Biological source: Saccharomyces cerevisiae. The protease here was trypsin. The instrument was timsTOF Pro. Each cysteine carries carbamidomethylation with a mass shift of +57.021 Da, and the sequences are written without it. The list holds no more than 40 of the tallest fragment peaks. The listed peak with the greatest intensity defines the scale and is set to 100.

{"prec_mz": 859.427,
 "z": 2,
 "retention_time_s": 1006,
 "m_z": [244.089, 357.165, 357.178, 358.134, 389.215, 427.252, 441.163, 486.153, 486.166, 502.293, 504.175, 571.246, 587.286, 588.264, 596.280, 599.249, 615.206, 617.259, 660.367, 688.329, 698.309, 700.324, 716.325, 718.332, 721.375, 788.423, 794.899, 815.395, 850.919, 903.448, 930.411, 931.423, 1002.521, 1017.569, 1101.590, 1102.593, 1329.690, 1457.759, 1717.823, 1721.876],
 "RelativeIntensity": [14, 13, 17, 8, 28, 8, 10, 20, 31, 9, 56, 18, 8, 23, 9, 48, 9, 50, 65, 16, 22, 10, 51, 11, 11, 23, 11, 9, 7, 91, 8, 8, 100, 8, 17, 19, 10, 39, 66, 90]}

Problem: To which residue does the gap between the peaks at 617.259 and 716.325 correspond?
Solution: Between the peaks lies a gap of 99.066, matching valine (V), for which the residue mass is 99.068.

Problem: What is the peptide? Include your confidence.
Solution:
1) EMQDLVVDQGTIVDR - 99%

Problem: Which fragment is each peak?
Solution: y9+ 1002.521 | y8+ 903.448 | y6+ 660.367 | b4+ 504.175 | b6+ 716.325 | b5+ 617.259 | b5-H2O+ 599.249 | y13+ 1457.759 | b4-H2O+ 486.166 | y3+ 389.215 | y7+ 788.423 | b6-H2O+ 698.309 | y10+ isotope 1102.593 | internal QDL 357.178 | y10+ 1101.590 | a6+ 688.329 | y14++ 794.899 | y12+ 1329.690 | b7+ 815.395 | y4+ 502.293 | b8+ isotope 931.423 | internal DLVV 427.252 | b8+ 930.411 | p-NH3++ 850.919

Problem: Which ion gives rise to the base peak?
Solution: At m/z 1002.521 the ion is y9+, which denotes the last 9 residues (VDQGTIVDR), charge 1+.

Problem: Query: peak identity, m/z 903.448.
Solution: The ion y8+ accounts for m/z 903.448: the last 8 residues (DQGTIVDR), charge 1+.

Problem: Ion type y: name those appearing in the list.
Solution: y3, y4, y6, y7, y8, y9, y10, y12, y13 and y14.